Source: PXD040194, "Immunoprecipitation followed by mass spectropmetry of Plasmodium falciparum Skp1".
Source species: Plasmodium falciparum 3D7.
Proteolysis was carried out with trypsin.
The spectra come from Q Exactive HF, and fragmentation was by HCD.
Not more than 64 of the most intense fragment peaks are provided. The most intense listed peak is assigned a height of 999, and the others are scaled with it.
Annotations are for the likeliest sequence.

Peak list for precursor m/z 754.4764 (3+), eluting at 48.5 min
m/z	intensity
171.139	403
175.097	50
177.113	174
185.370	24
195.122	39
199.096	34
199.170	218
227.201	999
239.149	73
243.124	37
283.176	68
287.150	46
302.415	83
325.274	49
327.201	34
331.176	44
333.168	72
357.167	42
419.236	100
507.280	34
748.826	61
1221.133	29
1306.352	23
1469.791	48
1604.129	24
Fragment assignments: no assignments
Candidate: none found
Precursor neutral mass: 2260.407 Da